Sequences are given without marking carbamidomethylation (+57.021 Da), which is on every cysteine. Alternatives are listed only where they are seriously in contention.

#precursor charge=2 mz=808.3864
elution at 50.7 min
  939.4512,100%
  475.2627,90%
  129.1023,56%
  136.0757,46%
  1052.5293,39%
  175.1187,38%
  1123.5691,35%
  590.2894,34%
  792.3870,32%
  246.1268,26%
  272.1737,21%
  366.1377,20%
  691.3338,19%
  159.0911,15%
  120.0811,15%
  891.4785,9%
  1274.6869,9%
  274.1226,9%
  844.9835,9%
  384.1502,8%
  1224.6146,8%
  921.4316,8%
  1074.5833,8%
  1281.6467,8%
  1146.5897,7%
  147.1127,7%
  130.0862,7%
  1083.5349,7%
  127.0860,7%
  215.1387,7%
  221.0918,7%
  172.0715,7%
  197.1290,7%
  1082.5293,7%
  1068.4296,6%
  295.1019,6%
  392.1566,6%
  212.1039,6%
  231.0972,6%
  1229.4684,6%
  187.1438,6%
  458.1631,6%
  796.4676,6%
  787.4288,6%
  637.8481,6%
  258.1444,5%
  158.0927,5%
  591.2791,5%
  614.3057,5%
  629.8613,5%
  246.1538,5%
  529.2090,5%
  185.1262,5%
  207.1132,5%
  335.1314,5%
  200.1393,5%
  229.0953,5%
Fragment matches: y1 +R = 175.1187; y2 +A = 246.1538; y5 +GAT = 475.2627; y6 +N(+0.98) = 590.2894; y7 +T = 691.3338; y8 +T = 792.3870; y9 +F = 939.4512; y10 +I = 1052.5293; y11 +A = 1123.5691; y12 +T = 1224.6146; y13 +G = 1281.6467; b2 +YG = 221.0918; b3 +N = 335.1314; b4 +G = 392.1566; y1-NH3 = 158.0927; y9-H2O = 921.4316; GN internal = 172.0715; AI internal = 185.1262; imm F = 120.0811; imm Y = 136.0757
Candidate: YGNGTAIFTTN(+0.98)GATAR (99%)
Mods: deamidation on N11; Monoisotopic mass: 1614.7638 Da; Matched intensity: 60%; Bond coverage: 12 of 15; Protein: methylmalonate-semialdehyde dehydrogenase (CoA acylating) (DPMN_094828, A0A9D4L5R8); Protein positions: 431-446; Organism: Dreissena polymorpha; Neutral mass: 1614.758 Da; Stretches of unproven order: Y1-G2, G12-T14

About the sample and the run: The material is from Dreissena polymorpha. Enzyme used for proteolysis: trypsin. The spectra were recorded on Q Exactive HF.